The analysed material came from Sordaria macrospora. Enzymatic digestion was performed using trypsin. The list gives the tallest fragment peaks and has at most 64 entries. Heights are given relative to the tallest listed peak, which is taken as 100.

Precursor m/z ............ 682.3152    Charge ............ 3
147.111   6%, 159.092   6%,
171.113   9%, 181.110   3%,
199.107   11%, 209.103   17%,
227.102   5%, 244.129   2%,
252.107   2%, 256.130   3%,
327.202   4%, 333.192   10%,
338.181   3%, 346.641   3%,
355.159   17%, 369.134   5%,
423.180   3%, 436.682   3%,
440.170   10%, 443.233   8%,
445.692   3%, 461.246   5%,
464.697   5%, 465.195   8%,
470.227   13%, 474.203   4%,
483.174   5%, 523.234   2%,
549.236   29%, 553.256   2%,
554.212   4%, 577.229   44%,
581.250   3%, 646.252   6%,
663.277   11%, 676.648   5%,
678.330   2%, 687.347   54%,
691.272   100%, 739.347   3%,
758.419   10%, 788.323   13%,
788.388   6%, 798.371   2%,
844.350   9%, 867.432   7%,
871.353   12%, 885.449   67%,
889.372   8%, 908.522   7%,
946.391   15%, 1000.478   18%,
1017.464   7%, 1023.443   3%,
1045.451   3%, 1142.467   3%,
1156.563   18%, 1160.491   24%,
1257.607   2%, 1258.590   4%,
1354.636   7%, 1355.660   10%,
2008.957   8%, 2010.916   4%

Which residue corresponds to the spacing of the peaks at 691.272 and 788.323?
The distance between the peaks is 97.051, which fits the residue mass of proline (P), 97.053.

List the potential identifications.
HAC[Carbamidomethyl]AHNPTGVDPTPEQWK
Assignment confidence: secure
Lower-ranked matches: none

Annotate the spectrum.
b6	691.27
y7	885.45
y5	687.35
b5	577.23
a5	549.24
b11	1160.49
y8	1000.48
y10	1156.56
b2	209.10
internal PEQ	355.16
b9	946.39
internal PTGVD	470.23
b7	788.32
b8-H2O	871.35
a6	663.28
internal PT	199.11
y2	333.19
b4	440.17
internal PT-CO	171.11
b8	889.37
a10	1017.46
y7-H2O	867.43
y6	788.39
immonium W	159.09
y1	147.11
b3	369.13
internal C[Carbamidomethyl]AHN	483.17
internal PE	227.10
b9-H2O²⁺	464.70
y3	461.25
b11-H2O	1142.47
a2	181.11
b10	1045.45
internal PTG	256.13
internal HN	252.11
y11	1257.61
b10²⁺	523.23

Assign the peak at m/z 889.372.
The ion b8 gives the peak at m/z 889.372; it corresponds to the first 8 residues (HACAHNPT), charge 1+.

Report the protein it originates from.
Aspartate aminotransferase (SMACR_08142, A0A8S8ZH96), residues 211 to 228.

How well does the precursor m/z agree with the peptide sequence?
Calc. m/z 682.3146, error +0.8 ppm.

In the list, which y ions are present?
y1, y2, y3, y5, y6, y7, y8, y10 and y11.